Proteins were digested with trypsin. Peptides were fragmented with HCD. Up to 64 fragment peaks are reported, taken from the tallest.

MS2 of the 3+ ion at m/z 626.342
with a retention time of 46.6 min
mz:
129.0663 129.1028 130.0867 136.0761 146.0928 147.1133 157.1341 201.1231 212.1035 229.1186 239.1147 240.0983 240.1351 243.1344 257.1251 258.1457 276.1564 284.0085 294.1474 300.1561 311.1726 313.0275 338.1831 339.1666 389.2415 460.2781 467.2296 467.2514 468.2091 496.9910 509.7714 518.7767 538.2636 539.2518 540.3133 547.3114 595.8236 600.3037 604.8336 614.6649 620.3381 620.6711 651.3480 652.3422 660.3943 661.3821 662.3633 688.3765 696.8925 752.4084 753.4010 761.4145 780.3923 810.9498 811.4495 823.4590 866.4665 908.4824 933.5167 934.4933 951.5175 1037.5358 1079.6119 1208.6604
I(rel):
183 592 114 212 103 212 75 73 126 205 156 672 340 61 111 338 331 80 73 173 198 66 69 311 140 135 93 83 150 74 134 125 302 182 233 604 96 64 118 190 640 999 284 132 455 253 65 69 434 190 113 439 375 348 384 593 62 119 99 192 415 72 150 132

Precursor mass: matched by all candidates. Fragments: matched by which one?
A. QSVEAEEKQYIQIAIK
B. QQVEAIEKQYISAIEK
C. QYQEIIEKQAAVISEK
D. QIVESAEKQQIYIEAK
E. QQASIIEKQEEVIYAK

Final answer: B, QQVEAIEKQYISAIEK.

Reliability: very high
Identified fragments: 129.10 y1-H2O | 130.09 y1-NH3 | 136.08 Imm-Y | 147.11 y1 | 201.12 internal IS | 229.12 internal VE | 239.11 b2-H2O | 240.10 b2-NH3 | 243.13 internal IE | 257.13 b2 | 258.15 y2-H2O | 276.16 y2 | 300.16 internal VEA | 338.18 b3-H2O | 339.17 b3-NH3 | 389.24 y3 | 460.28 y4 | 467.23 b4-H2O | 468.21 b4-NH3 | 518.78 b9-H2O 2+ | 538.26 b5-H2O | 539.25 b5-NH3 | 540.31 y9 2+ | 547.31 y5 | 595.82 y10-H2O 2+ | 600.30 b10-H2O 2+ | 604.83 y10 2+ | 620.34 prec-H2O 3+ | 620.67 prec-NH3 3+ | 651.35 b6-H2O | 660.39 y6 | 688.38 y12-NH3 2+ | 696.89 y12 2+ | 752.41 y13-H2O 2+ | 761.41 y13 2+ | 780.39 b7-H2O | 810.95 y14 2+ | 811.45 y14 2+ 13C | 823.46 y7 | 866.47 y15-NH3 2+ | 908.48 b8-H2O | 934.49 y8-NH3 | 951.52 y8 | 1037.54 b9-NH3 | 1079.61 y9 | 1208.66 y10